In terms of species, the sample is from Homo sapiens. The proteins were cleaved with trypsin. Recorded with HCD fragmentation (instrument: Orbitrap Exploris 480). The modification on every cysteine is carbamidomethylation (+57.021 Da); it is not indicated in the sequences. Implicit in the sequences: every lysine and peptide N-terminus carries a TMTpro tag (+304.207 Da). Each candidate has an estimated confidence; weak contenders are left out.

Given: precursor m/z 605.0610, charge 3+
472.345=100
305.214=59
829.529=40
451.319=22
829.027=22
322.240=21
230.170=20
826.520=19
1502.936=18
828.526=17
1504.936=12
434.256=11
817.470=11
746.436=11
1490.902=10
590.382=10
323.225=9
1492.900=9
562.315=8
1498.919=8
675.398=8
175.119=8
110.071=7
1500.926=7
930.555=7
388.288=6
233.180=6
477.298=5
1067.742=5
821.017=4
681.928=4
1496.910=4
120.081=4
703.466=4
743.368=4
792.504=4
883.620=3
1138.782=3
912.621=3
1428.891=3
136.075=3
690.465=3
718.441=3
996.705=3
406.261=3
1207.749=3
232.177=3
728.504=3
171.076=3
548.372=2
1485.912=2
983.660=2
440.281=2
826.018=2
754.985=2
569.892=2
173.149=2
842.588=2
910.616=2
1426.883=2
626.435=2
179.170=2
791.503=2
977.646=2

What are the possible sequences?
1. EQLAALKK (secure)

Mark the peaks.
305.21 whole tag, 406.26 a1, 434.26 b1, 451.32 y1, 562.32 b2, 569.89 y5++, 626.44 y6++, 675.40 b3, 681.93 b7++, 690.47 y7++, 718.44 a4, 746.44 b4, 817.47 b5, 883.62 y2, 930.56 b6, 996.71 y3, 1067.74 y4, 1138.78 y5

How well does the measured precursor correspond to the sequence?
Error in ppm: -2.4 (calculated m/z 605.0624).